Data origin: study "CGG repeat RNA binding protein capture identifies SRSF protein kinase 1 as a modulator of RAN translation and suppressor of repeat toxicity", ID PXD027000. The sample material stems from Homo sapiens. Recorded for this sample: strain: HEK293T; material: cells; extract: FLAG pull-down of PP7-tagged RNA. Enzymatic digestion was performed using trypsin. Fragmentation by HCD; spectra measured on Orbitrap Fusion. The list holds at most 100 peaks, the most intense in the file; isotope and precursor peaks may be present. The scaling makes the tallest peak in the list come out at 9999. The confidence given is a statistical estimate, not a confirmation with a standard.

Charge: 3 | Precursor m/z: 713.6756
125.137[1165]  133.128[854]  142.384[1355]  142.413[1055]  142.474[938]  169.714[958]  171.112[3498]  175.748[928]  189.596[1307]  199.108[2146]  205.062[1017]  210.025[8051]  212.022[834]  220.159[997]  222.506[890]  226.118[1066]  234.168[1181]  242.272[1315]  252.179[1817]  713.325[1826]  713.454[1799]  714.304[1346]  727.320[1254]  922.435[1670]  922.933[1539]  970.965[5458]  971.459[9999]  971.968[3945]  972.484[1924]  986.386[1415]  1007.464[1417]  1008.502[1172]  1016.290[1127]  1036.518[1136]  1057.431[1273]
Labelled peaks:
252.179	y2
727.320	y6
986.386	y9
1057.431	y10
922.435	y17++
970.965	y18++
199.108	b2
234.168	y2-H2O
171.112	a2
922.933	y17++ 13C
971.459	y18++ 13C
971.968	y18++ 13C2
Shortlist:
#1 TPPPR(+10.01)PSPLEAGSDGC(+57.02)EEPK(+8.01), probability 90%
Chemical formula: C77[13C]12H141N19[15N]6O33S | Protein: Spindlin interactor and repressor of chromatin-binding protein (SPINDOC, Q9BUA3) | Position in protein: 49-68 | Protein's organism: Homo sapiens | Observed mass: 2138.005 Da | Order not fixed by the main ion series: T1-P2, P4-E10, G12-D14, G15-E18, P19-K20